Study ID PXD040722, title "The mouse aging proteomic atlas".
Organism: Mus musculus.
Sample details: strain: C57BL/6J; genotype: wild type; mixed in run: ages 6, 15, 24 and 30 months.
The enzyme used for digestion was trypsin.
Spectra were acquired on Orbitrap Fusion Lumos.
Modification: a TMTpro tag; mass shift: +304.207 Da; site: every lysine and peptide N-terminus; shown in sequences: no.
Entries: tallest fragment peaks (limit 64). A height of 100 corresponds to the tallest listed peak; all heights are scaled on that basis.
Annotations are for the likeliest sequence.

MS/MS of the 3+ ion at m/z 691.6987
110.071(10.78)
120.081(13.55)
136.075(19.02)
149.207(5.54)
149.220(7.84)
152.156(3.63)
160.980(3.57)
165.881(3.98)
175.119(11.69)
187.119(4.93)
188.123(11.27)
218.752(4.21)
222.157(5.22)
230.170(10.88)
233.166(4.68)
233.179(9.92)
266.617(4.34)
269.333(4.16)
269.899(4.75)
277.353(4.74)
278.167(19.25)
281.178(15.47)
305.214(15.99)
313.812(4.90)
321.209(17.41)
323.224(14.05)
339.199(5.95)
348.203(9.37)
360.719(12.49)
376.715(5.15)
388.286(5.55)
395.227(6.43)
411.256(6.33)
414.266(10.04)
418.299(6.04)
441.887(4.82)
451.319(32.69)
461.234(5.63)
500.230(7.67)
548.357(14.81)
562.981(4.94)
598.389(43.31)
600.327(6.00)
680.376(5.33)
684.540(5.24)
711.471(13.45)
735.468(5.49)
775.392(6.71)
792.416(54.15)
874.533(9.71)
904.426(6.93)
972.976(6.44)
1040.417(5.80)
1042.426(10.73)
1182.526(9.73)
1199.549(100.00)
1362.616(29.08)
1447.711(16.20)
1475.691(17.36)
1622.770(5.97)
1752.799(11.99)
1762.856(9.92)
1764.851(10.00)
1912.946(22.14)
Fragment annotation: y1 +K = 451.319 | y2 +F = 598.389 | y3 +L = 711.471 | y4 +Y = 874.533 | b3(2+) +TRD = 339.199 | b4 +D = 792.416 | b5(2+) +E = 461.234 | b7 +YD = 1199.549 | b8 +Y = 1362.616 | b9 +L = 1475.691 | b10 +F = 1622.770 | b4-NH3 = 775.392 | b5-NH3 = 904.426 | b7-NH3 = 1182.526 | a9 = 1447.711 | Imm-F = 120.081 | Imm-Y = 136.075 | cleaved tag = 305.214
Assignment: TRDDEYDYLFK, 99%
Chemical formula: C82[13C]14H143N17[15N]4O29
Calculated mass: 2072.0712 Da
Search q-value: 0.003
Precursor neutral mass: 2072.074 Da
Cleavage: one end was not made by the enzyme